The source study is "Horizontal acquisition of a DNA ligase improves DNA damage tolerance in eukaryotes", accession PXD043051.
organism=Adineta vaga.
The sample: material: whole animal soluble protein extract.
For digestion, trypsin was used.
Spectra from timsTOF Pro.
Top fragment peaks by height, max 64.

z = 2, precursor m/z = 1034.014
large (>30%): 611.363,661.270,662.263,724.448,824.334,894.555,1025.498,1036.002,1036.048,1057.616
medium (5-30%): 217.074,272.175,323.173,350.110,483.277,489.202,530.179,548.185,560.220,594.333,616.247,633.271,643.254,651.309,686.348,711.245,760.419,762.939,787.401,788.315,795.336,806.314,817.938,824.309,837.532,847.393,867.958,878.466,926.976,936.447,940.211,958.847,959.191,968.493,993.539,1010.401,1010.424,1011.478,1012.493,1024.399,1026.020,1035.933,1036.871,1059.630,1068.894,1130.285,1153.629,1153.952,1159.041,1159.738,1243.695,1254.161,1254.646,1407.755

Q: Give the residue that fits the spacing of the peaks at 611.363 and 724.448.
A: For a gap of 113.085, the match is leucine or isoleucine (L/I), with residue mass 113.084.

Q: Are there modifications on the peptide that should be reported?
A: Yes, namely deamidation on N4.

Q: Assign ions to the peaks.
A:
m/z 272.18: y2 +PR
m/z 611.36: y5 +PNK
m/z 724.45: y6 +L
m/z 837.53: y7 +L
m/z 894.56: y8 +G
m/z 1057.62: y9 +Y
m/z 1243.70: y10 +W
m/z 760.42: y12(2+) +LY
m/z 817.94: y13(2+) +D
m/z 548.19: b5
m/z 661.27: b6 +L
m/z 824.33: b7 +Y
m/z 594.33: y5-NH3
m/z 530.18: b5-H2O
m/z 643.25: b6-H2O
m/z 806.31: b7-H2O
m/z 633.27: a6
m/z 1025.50: parent-NH3(2+)

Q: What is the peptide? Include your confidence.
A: TDTN[Deamidated]DLYWYGLLPNKPR (0.95)

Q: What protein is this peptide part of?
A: E3 ubiquitin-protein ligase UBR5-like (EDS130_LOCUS12283, A0A814D675, Adineta ricciae), residues 582 to 598; number of other genes with the same peptide: 8.